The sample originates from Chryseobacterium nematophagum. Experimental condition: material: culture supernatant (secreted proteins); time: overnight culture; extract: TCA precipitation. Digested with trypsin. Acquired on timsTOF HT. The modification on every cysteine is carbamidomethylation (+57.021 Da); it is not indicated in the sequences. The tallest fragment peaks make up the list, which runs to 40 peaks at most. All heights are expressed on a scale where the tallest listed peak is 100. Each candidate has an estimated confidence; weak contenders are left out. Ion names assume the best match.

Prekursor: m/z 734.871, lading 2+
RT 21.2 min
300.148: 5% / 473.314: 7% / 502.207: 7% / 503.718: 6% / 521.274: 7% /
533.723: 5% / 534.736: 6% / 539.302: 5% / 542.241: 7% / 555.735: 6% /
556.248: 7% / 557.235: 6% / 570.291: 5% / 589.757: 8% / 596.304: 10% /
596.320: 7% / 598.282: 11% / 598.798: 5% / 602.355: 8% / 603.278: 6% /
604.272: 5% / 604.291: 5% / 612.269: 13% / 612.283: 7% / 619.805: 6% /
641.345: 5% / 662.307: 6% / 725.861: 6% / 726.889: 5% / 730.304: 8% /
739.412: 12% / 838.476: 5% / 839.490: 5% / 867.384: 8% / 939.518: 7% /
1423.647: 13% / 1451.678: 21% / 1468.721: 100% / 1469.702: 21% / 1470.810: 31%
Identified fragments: 473.314 is y4 | 602.355 is y5 | 739.412 is y6 | 838.476 is y7 | 939.518 is y8 | 596.304 is y10(2+) | 730.304 is b6 | 867.384 is b7 | 555.735 is b9(2+) | 612.269 is b10(2+) | 603.278 is b10-H2O(2+) | 725.861 is precursor-H2O(2+) | 1468.721 is precursor
Peptide call: NYDHTVHENLVK
Estimated probability: 0.99
Not ruled out: n/a
Elemental formula: C64H97N19O21; Monoisotopic mass: 1467.7106 Da; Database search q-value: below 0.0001; Neutral mass: 1467.727 Da